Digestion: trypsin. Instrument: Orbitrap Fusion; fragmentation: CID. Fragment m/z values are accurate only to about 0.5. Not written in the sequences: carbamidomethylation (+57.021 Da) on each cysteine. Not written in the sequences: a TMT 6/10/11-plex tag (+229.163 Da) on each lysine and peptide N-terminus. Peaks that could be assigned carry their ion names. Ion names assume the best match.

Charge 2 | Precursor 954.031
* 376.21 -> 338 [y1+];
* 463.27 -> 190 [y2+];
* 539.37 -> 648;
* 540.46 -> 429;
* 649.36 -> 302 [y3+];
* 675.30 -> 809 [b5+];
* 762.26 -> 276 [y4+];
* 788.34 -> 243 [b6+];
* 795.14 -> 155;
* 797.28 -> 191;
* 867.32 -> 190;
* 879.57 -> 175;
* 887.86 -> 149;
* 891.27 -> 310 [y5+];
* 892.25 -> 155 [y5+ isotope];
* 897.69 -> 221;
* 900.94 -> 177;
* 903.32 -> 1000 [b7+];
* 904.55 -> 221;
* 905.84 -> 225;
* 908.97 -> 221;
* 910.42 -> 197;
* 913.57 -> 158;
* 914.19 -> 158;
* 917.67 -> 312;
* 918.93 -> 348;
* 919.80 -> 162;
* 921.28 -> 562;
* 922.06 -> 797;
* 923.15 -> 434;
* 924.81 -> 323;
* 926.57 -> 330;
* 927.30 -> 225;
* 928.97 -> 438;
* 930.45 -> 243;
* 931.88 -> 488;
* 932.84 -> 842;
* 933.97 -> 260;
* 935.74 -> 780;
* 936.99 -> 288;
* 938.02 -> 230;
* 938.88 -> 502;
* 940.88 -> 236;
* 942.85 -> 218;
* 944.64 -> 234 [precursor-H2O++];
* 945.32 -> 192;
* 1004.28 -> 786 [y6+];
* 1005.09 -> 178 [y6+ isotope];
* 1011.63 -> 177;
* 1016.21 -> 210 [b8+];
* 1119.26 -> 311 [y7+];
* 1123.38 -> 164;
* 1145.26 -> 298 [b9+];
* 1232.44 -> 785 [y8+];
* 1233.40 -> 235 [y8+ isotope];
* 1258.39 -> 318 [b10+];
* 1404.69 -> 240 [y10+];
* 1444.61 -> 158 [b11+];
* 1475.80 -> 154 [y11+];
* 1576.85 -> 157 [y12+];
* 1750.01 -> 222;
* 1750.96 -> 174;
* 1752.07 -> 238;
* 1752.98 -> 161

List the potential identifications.
TTAGDIDIELWSK, probability 99%

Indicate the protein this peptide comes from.
Spliceosome-associated protein CWC27 homolog (CWC27, Q6UX04), residues 19 to 31.

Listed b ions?
b5, b6, b7, b8, b9, b10 and b11.

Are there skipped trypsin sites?
The peptide contains none.

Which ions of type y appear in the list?
y1, y2, y3, y4, y5, y6, y7, y8, y10, y11 and y12.